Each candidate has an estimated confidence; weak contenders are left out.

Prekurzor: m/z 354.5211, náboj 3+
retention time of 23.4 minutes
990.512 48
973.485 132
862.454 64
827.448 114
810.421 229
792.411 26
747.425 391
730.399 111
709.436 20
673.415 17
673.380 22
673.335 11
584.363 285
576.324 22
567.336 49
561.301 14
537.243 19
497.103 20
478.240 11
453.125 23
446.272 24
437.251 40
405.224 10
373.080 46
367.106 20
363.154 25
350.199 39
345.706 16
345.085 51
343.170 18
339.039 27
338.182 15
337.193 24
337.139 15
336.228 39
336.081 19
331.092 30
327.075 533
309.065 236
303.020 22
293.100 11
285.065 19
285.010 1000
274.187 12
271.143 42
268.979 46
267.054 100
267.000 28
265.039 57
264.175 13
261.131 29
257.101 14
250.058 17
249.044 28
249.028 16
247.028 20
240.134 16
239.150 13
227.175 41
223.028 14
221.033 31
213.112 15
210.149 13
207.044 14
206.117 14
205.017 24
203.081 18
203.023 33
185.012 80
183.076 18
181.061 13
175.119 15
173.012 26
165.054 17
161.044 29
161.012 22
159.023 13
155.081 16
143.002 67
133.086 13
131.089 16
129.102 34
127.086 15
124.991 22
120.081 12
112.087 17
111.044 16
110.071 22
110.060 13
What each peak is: {"y(6)": 747.425, "y(8)-NH3": 973.485, "y(6)-NH3": 730.399, "y(7)": 862.454, "y(8)": 990.512, "y(3)": 437.251, "y(5)-NH3++": 337.193, "y(5)-NH3": 673.380, "y(4)-NH3": 576.324, "b(2)-NH3": 183.076, "imm(R-NH3)": 112.087, "y(5)++": 345.706, "y(2)": 338.182}
Best match: AQDGPRVRY, 0.99
PTMs: none | Error: +0.1 ppm | Matched intensity: 18% | Backbone bonds with an ion: 6 of 8 | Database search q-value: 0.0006 | Precursor neutral mass: 1060.541 Da

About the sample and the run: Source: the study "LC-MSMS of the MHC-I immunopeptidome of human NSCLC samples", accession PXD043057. The analysed material came from Homo sapiens. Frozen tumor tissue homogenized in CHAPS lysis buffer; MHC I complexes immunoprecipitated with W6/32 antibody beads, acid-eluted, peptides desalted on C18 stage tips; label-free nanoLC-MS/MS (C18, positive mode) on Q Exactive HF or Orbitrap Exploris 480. The sample: material: lung tumor tissue; clinical group: non-small cell lung carcinoma; extract: MHC class I immunoprecipitation (W6/32), eluted peptides. No protease was used to prepare these peptides.